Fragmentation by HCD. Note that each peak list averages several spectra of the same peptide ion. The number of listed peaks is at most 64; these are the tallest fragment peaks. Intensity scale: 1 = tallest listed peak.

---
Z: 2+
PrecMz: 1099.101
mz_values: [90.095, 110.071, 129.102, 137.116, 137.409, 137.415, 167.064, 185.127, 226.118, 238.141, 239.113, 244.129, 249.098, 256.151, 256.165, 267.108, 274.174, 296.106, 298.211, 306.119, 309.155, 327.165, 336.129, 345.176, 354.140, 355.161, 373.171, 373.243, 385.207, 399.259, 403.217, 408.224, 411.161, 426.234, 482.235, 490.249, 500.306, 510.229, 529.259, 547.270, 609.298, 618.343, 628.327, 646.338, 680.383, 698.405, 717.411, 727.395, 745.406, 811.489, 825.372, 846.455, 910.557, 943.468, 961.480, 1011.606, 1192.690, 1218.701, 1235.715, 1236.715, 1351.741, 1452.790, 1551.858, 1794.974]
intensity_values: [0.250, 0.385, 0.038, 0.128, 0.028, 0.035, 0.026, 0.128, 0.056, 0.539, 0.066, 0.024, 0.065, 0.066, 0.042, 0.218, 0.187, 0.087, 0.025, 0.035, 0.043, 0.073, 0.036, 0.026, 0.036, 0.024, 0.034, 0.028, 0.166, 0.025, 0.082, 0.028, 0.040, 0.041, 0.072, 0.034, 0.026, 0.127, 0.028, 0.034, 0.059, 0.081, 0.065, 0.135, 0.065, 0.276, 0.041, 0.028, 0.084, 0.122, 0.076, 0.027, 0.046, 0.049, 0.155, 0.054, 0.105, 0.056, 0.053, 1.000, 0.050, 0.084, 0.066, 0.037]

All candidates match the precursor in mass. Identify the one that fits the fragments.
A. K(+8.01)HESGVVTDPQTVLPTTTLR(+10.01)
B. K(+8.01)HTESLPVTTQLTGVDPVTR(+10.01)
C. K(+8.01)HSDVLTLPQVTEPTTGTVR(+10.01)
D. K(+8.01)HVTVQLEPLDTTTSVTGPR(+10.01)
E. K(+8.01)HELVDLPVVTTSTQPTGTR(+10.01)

A, namely K(+8.01)HESGVVTDPQTVLPTTTLR(+10.01). The number of matched b and y ions is 21 for A, 2 for B, 2 for C, 4 for D and 4 for E.

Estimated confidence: firm, 99%
Assigned peaks:
1236.715  y11
110.071  imm(H)
698.405  y6
267.108  int. HE
274.174  b2
385.207  b3-H2O
961.480  b9
646.338  b6
185.127  y1
811.489  y7
745.406  b7
1452.790  y13
403.217  b3
618.343  a6
327.165  int. PQT
239.113  int. HE-CO
1551.858  y14
249.098  int. HE-H2O
628.327  b6-H2O
226.118  int. PQ
1218.701  y11-H2O
1011.606  y9
1351.741  y12
943.468  b9-H2O
910.557  y8
309.155  int. PQT-H2O
256.165  b2-H2O
717.411  a7
426.234  int. PQTV
411.161  int. HESG
1794.974  y17
354.140  int. HES
336.129  int. HES-H2O
373.171  int. ESGV
547.270  b5
490.249  b4
727.395  b7-H2O
529.259  b5-H2O
846.455  b8
500.306  y4
399.259  y3
298.211  y2
244.129  int. SGV